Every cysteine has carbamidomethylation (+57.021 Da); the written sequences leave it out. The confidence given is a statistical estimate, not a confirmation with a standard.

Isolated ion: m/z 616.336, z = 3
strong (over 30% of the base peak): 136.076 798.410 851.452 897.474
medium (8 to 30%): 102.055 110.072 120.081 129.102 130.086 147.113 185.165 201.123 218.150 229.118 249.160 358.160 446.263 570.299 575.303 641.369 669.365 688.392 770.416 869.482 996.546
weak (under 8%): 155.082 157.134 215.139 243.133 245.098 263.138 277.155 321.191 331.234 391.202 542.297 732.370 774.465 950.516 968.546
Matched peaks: y1 at 147.11 | y2 at 218.15 | y3 at 331.23 | y4 at 446.26 | y5 at 575.30 | y6 at 688.39 | y7 at 851.45 | y8 at 950.52 | b5 at 570.30 | b6 at 669.37 | b7 at 798.41 | b8 at 897.47 | b9 at 996.55 | y1-H2O at 129.10 | y1-NH3 at 130.09 | y2-NH3 at 201.12 | a6 at 641.37 | a7 at 770.42 | a8 at 869.48 | a9 at 968.55 | int. LE-CO at 215.14 | int. VE at 229.12 | int. LE at 243.13 | int. YL-CO at 249.16 | int. VY at 263.14 | int. YL at 277.16 | int. LED at 358.16 | imm(E) at 102.06 | imm(Y) at 136.08
Plausible peptides: {"LRENGVEVVYLEDLAK": 0.99}
Elemental formula: C82H135N21O27
Share of listed intensity explained: 86%
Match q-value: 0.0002
Source protein: Arginine deiminase (arcA, S6A2A1)
Precursor neutral mass: 1845.986 Da

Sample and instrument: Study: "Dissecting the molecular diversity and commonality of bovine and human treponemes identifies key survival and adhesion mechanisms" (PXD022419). Sample details: organism: Treponema pedis; material: cell pellet. The sample was digested using trypsin. Acquisition instrument: Q Exactive.